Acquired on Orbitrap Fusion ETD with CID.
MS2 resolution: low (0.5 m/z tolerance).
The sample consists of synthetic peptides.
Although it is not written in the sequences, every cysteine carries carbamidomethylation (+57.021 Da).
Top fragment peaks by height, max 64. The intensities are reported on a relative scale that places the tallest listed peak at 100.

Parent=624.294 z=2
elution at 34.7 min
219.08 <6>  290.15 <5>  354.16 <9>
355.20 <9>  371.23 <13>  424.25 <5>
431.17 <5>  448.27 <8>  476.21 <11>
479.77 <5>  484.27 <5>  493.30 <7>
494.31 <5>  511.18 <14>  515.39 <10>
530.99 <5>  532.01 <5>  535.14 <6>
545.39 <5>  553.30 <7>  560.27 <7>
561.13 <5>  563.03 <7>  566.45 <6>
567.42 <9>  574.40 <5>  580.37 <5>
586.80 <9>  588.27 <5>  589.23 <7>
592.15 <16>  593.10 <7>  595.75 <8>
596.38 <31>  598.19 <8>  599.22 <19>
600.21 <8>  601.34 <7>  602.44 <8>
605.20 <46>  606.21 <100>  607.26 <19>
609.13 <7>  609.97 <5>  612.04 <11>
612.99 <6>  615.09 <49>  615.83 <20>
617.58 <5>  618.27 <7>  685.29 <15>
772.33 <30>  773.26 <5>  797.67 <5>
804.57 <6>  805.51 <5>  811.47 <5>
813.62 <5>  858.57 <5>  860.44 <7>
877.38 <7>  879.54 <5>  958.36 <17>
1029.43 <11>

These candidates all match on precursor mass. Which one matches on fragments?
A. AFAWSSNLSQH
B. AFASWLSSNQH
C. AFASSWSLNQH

A - AFAWSSNLSQH.

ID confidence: confident
Assignments:
ion	m/z
b2	219.08
b3	290.15
y3-NH3	354.16
y3	371.23
a4	448.27
b4	476.21
y8²⁺	479.77
y4	484.27
y9²⁺	515.39
y5	598.19
precursor-H2O²⁺	615.09
y6	685.29
y7	772.33
y7 isotope	773.26
b8-NH3	860.44
b8	877.38
y8	958.36
y9	1029.43